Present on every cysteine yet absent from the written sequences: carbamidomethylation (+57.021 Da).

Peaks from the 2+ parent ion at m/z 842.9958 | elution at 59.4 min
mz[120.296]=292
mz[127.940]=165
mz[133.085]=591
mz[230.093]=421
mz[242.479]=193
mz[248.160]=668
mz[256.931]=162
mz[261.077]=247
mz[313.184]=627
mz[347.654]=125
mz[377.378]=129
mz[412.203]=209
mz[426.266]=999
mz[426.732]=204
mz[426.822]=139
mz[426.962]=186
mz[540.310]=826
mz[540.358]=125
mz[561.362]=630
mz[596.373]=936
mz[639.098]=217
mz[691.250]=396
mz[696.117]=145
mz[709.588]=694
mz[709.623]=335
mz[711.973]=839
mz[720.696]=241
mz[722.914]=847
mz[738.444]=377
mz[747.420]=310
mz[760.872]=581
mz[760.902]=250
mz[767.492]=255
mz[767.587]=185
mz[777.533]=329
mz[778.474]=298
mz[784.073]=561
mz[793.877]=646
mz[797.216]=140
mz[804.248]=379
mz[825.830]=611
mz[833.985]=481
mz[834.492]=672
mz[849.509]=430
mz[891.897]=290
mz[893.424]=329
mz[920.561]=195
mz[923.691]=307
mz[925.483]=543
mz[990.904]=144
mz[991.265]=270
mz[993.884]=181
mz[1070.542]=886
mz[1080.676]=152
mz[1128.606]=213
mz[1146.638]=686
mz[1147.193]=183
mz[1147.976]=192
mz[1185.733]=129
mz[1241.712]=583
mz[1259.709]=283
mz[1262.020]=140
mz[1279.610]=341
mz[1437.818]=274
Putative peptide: [+43.0058]-VVALIGVATAADTLVTK (confidence 40%)
Neutral mass: 1683.977 Da
Marked peaks:
y2 248.16
b3 313.18
b4 426.27
y5 561.36
b6 596.37
y7 747.42
precursor-H2O++ 833.99
precursor-NH3++ 834.49
b9-H2O 849.51
b10-H2O 920.56
y12-H2O 1128.61
y12 1146.64
y13-H2O 1241.71
y13 1259.71
b15 1437.82

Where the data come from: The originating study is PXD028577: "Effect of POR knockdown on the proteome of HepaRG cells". Sample species: Homo sapiens. Experimental condition: strain: HepaRG; material: differentiated HepaRG cells. The digest was prepared with trypsin. The spectra were recorded on 6550 iFunnel Q-TOF LC/MS.